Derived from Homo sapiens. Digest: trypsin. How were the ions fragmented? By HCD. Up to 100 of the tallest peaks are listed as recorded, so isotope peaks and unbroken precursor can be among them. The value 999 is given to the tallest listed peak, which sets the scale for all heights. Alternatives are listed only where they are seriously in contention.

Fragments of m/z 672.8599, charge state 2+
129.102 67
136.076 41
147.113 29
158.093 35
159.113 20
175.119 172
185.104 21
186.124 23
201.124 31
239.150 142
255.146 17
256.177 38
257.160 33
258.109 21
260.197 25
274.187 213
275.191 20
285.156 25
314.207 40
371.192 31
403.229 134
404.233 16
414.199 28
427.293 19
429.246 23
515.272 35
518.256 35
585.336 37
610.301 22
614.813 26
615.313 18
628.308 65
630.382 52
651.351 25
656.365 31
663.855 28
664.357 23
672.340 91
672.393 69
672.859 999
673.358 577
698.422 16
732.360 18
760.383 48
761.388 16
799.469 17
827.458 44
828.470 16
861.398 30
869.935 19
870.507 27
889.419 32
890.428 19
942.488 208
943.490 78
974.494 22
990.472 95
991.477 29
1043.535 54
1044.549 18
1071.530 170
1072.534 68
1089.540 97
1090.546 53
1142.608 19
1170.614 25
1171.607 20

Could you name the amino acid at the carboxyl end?
Residue: arginine (R).

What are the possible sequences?
VRVTELEDEVR
Assignment confidence: 99%

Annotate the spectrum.
y1-NH3 158.09
y1 175.12
internal VT 201.12
b2-NH3 239.15
b2 256.18
y2-NH3 257.16
y2 274.19
y2 isotope 275.19
y3 403.23
y3 isotope 404.23
y4 518.26
b5 585.34
y10-NH3^2 614.81
y10-NH3^2 isotope 615.31
precursor-H2O^2 663.86
precursor-H2O^2 isotope 664.36
precursor^2 672.86
precursor^2 isotope 673.36
b6 698.42
y6 760.38
y6 isotope 761.39
a7 799.47
b7 827.46
y7 889.42
y7 isotope 890.43
b8 942.49
b8 isotope 943.49
y8 990.47
y8 isotope 991.48
a9 1043.54
b9 1071.53
b9 isotope 1072.53
y9 1089.54
y9 isotope 1090.55

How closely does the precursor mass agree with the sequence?
Calculated m/z 672.8595 implies an error of +0.6 ppm.